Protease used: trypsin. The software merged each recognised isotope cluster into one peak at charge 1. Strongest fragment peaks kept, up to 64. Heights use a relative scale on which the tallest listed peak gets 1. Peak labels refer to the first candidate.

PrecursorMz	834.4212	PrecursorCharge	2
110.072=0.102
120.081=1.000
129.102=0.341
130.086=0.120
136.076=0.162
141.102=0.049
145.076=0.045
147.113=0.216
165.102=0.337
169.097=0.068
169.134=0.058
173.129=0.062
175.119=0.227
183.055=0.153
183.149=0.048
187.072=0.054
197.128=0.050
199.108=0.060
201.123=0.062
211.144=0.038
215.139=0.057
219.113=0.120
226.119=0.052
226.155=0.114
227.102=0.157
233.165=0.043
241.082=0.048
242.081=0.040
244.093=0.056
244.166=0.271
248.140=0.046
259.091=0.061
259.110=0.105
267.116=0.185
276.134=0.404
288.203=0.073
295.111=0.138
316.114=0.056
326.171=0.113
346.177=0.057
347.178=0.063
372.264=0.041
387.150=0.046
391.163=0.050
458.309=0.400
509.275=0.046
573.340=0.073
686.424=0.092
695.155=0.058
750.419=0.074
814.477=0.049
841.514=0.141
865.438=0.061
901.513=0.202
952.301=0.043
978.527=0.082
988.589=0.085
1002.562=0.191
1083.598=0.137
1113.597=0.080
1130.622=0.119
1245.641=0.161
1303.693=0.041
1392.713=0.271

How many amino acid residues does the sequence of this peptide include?
14 residues long.

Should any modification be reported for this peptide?
No reportable modification.

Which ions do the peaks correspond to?
- y1 +R, 175.12
- y2 +L, 288.20
- y4 +GI, 458.31
- y5 +D, 573.34
- y6 +L, 686.42
- y7 +Q, 814.48
- y8 +S, 901.51
- y9 +T, 1002.56
- y10 +Q, 1130.62
- y11 +D, 1245.64
- y12 +F, 1392.71
- b2 +FQ, 276.13
- y10-NH3, 1113.60
- b2-NH3, 259.11
- a2, 248.14
- DQ internal, 244.09
- QFD internal, 391.16
- immonium F, 120.08

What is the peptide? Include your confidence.
FQFDQTSQLDGILR
Reliability: high

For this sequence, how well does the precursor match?
Calc. m/z 834.4230, error -2.2 ppm.